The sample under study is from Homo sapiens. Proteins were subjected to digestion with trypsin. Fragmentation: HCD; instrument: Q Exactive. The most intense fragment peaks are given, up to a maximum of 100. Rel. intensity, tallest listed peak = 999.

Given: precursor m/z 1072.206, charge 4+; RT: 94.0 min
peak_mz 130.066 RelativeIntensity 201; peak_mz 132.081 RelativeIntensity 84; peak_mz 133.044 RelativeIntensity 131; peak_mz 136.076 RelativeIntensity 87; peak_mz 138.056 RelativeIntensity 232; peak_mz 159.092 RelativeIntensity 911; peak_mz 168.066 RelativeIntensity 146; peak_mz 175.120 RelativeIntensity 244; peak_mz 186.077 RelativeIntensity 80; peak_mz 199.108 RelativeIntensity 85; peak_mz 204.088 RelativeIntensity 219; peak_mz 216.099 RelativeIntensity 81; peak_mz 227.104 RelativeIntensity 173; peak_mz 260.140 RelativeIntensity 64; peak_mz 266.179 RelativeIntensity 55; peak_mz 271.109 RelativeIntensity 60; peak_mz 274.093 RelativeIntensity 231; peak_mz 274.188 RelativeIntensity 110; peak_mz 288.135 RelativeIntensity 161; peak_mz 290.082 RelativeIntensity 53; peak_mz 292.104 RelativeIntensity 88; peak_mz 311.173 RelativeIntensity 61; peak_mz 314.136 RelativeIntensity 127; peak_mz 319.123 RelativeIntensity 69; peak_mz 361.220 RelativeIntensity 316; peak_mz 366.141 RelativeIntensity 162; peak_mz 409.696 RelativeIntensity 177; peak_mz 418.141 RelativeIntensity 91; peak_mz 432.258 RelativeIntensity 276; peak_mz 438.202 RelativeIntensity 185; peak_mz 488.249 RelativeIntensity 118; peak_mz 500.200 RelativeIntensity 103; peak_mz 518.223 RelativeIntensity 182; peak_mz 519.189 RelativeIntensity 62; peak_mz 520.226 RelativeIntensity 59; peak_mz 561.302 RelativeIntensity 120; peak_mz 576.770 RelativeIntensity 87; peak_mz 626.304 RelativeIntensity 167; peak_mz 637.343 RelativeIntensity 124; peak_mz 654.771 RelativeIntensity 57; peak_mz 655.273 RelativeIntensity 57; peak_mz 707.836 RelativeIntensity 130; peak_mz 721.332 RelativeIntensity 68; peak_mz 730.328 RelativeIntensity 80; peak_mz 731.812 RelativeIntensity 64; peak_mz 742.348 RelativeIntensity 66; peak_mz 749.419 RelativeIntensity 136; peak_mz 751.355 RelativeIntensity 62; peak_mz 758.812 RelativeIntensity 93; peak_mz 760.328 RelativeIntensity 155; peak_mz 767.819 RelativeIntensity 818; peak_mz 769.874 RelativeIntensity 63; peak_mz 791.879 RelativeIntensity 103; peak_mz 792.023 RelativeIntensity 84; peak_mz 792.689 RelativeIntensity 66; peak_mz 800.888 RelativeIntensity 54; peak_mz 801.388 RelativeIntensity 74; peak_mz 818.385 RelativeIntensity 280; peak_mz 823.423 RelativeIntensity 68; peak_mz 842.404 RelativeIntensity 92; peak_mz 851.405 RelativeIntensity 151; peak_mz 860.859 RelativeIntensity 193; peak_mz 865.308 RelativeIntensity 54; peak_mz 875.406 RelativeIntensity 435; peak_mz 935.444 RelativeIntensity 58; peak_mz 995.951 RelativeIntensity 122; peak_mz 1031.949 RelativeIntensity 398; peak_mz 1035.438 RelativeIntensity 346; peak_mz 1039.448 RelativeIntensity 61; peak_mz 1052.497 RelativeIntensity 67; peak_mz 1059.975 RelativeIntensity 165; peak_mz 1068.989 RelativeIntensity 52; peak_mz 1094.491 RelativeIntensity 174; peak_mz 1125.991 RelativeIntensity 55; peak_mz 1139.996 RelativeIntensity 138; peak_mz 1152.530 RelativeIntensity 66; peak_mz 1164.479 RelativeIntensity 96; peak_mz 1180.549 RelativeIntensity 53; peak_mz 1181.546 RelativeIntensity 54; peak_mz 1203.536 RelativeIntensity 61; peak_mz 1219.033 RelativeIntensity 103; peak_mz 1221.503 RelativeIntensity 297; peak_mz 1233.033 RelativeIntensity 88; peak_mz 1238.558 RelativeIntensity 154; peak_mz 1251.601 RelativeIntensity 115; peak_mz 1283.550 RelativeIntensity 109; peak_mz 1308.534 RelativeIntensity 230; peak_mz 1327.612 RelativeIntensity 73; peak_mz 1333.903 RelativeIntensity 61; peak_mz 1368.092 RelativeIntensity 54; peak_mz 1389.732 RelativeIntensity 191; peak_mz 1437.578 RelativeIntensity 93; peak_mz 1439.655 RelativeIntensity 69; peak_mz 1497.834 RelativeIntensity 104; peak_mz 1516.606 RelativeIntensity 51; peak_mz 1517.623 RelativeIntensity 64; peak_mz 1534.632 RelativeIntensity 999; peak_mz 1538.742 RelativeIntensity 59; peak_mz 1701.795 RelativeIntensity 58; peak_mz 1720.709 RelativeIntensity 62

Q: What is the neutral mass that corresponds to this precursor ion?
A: Multiplying (m/z − 1.00728) by 4 gives a neutral mass of 4284.795 Da.

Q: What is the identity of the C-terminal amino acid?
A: Arginine, written R.

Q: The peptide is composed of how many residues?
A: 37 residues.

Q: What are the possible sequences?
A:
#1 WTPPQDSGGREDIVYSVTC(+57.02)EQC(+57.02)WPESGEC(+57.02)GPC(+57.02)EASVR | high, 99%

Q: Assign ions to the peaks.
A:
- immonium C(cam), 133.04
- immonium Y, 136.08
- immonium W, 159.09
- y1+, 175.12
- TP internal, 199.11
- PE internal, 227.10
- a2+, 260.14
- y2+, 274.19
- b2+, 288.14
- C(+57.02)E internal, 290.08
- PES internal, 314.14
- y3+, 361.22
- y7++, 409.70
- C(+57.02)EQ internal, 418.14
- y4+, 432.26
- y8++, 438.20
- PESGE internal, 500.20
- y9++, 518.22
- TC(+57.02)EQ internal, 519.19
- y5+, 561.30
- y12++, 654.77
- b12-NH3++, 655.27
- y6+, 721.33
- y14-H2O++, 758.81
- y14++, 767.82
- b14++, 769.87
- y7+, 818.39
- b15++, 851.41
- y15++, 860.86
- y8+, 875.41
- b17-H2O++, 935.44
- y9+, 1035.44
- y10+, 1164.48
- b21++, 1203.54
- y11+, 1221.50
- b22++, 1283.55
- y12+, 1308.53
- b23-NH3++, 1368.09
- y13+, 1437.58
- b13+, 1439.66
- y14+, 1534.63
- b14+, 1538.74
- b15+, 1701.80
- y15+, 1720.71

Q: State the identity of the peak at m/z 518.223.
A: Peak at m/z 518.223, assigned y9++: the last 9 residues (CGPCEASVR), charge 2+.

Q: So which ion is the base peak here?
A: The peak at m/z 1534.632 belongs to y14+, i.e. the last 14 residues (PESGECGPCEASVR), charge 1+.